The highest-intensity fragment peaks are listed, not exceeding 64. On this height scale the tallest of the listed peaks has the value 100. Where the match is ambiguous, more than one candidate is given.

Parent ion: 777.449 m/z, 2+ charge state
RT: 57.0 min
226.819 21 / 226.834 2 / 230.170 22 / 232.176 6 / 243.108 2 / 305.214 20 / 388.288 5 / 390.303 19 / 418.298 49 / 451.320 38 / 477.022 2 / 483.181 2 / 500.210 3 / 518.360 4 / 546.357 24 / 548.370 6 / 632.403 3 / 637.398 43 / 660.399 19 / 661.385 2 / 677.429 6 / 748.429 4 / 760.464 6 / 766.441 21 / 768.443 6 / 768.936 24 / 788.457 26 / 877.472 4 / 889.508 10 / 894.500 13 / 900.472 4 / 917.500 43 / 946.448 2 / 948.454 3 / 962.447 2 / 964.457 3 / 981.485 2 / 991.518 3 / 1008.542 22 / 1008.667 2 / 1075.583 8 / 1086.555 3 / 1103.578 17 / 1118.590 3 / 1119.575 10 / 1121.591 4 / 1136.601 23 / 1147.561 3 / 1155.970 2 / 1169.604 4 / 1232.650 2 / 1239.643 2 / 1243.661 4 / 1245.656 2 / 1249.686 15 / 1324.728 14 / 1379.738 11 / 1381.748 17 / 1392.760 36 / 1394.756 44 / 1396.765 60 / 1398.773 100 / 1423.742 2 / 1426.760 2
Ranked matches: {"[TMTpro]-LQNQEWK[TMTpro]": 0.99}
Modified residues: a TMTpro tag on the N-terminus and a TMTpro tag on K7; Monoisotopic mass: 1552.8859 Da
Assigned peaks: y1 at 451.32 | y2 at 637.40 | y3 at 766.44 | y4 at 894.50 | y5 at 1008.54 | y6 at 1136.60 | b1 at 418.30 | b2 at 546.36 | b3 at 660.40 | b4 at 788.46 | b5 at 917.50 | b6 at 1103.58 | y3-H2O at 748.43 | y4-NH3 at 877.47 | y5-NH3 at 991.52 | y6-H2O at 1118.59 | y6-NH3 at 1119.58 | b5-NH3 at 900.47 | b6-NH3 at 1086.56 | a1 at 390.30 | a2 at 518.36 | a3 at 632.40 | a4 at 760.46 | a5 at 889.51 | a6 at 1075.58 | precursor-H2O^2 at 768.44 | precursor-NH3^2 at 768.94 | int QN at 243.11 | int QNQE at 500.21 | tag ion at 305.21

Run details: Cleaved with trypsin. MS used: Orbitrap Fusion Lumos.